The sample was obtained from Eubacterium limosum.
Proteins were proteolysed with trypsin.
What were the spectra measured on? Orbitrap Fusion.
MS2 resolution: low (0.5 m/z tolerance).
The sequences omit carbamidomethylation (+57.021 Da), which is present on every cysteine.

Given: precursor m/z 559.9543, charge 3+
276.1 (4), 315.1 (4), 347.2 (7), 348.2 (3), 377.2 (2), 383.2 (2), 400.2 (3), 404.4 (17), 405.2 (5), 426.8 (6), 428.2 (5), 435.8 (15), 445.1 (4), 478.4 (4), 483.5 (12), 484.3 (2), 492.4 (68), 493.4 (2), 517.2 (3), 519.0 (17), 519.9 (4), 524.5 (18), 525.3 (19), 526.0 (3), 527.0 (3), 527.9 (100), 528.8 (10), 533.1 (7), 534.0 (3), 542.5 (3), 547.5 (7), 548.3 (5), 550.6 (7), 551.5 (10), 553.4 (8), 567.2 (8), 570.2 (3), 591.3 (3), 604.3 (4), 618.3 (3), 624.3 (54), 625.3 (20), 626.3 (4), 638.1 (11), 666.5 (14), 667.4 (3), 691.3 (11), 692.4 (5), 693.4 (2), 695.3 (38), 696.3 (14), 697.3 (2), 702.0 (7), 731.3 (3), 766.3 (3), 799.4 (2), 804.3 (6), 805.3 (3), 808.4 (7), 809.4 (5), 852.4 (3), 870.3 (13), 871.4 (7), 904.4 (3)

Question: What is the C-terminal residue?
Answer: Lysine (K).

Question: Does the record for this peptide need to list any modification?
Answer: No, none to report.

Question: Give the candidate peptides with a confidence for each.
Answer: {"QVATAVGDGAIAGYGAEK": "almost certain, 99%"}

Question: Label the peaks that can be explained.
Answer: 276.1 -> y2; 347.2 -> y3; 383.2 -> b4-NH3; 435.8 -> b10(2+); 483.5 -> b11-H2O(2+); 492.4 -> b11(2+); 519.0 -> b12-H2O(2+); 527.9 -> b12(2+); 567.2 -> y5; 570.2 -> b6; 604.3 -> y13(2+); 624.3 -> y6; 625.3 -> y6 M+1; 638.1 -> b14(2+); 666.5 -> b15(2+); 695.3 -> y7; 696.3 -> y7 M+1; 799.4 -> b9; 808.4 -> y8; 809.4 -> y8 M+1; 852.4 -> b10-H2O; 870.3 -> b10; 871.4 -> b10 M+1

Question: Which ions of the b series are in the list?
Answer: b6, b9, b10, b11, b12, b14 and b15.